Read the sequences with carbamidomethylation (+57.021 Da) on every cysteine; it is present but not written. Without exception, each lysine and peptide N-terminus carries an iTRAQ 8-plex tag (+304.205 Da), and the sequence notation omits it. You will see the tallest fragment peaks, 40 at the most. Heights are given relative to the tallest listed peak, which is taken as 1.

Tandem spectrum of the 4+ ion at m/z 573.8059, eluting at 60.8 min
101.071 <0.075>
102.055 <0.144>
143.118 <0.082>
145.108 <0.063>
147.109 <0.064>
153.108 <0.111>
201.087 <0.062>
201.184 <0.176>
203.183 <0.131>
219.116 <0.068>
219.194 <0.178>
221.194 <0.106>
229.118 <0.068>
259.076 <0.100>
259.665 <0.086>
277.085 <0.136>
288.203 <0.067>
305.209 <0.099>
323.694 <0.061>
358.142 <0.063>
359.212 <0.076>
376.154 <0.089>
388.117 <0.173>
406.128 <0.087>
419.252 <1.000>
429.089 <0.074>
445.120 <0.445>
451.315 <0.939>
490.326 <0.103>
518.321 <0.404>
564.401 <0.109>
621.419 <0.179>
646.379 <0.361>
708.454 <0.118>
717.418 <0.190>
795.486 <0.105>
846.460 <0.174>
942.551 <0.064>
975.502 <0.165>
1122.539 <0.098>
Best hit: NVQAEEM[+15.9949]VEFSSGLK, probability 99%
Modified residues: oxidation on M7
Formula: C85[13C]14H162N24[15N]2O33S
Calculated mass: 2291.1929 Da
Precursor mass error: +0.7 ppm
Bond coverage: 13 of 14
Observed mass: 2291.194 Da
Fragment ions:
- b1+, 419.25
- y1+, 451.32
- b2+, 518.32
- b3+, 646.38
- b4+, 717.42
- y3+, 621.42
- b5+, 846.46
- internal EEM[+15.9949]-H2O, 388.12
- b6+, 975.50
- E immonium, 102.06
- internal EM[+15.9949], 277.09
- y4+, 708.45
- y2+, 564.40
- y5+, 795.49
- a2+, 490.33
- internal EM[+15.9949]-H2O, 259.08
- tag ion, 305.21
- b7+, 1122.54
- internal EM[+15.9949]V, 376.15
- internal EEM[+15.9949], 406.13
- Q immonium, 101.07
- internal VE, 229.12
- y6+, 942.55
- internal EM[+15.9949]V-H2O, 358.14
- internal AE, 201.09

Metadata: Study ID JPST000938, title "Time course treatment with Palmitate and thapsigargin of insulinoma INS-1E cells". The sample under study is from Rattus rattus. The sample: material: INS-1E insulinoma cells; strain: INS-1E. Enzyme used for proteolysis: trypsin. Mass spectrometer: LTQ Orbitrap Velos. Fragmentation method: HCD.